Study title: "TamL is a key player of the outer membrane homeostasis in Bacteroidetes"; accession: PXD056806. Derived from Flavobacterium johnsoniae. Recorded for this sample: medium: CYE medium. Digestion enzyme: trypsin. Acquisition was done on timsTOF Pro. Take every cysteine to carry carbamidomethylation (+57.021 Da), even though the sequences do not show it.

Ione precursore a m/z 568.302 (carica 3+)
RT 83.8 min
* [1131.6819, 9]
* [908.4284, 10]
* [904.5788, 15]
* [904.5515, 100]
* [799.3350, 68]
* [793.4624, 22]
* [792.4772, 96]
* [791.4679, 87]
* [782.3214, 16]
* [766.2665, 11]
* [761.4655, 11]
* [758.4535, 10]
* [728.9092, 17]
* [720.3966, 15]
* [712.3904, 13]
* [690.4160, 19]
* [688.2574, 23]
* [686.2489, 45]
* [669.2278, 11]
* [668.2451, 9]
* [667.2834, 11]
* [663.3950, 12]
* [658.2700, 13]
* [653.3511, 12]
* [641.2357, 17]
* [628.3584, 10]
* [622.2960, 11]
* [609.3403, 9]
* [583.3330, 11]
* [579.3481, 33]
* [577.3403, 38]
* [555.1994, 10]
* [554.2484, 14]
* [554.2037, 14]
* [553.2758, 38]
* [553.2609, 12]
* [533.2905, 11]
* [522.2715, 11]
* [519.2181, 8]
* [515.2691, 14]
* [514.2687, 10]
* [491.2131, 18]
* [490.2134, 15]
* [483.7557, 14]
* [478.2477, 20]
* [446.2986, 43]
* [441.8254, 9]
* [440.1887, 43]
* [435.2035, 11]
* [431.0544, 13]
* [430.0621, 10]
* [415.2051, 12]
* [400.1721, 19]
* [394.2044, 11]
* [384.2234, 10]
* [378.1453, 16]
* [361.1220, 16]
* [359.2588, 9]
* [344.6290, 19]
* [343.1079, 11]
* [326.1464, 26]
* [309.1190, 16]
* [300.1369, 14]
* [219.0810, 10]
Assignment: DMNPNNIITLMSVLK [very high, 99%]
PTMs: none; Chemical formula: C73H127N19O23S2; Calculated mass: 1701.8794 Da; Intensity explained: 46%
Peak labels: a2 219.0810, internal NPN 326.1464, b3-H2O 343.1079, y3 359.2588, b3 361.1220, internal NPNN 440.1887, y4 446.2986, b5-H2O 554.2037, y5 577.3403, b6-H2O 668.2451, b6-NH3 669.2278, b6 686.2489, y6 690.4160, y13-NH3 2+ 720.3966, y13 2+ 728.9092, b7-NH3 782.3214, y7 791.4679, b7 799.3350, y8 904.5515, y10 1131.6819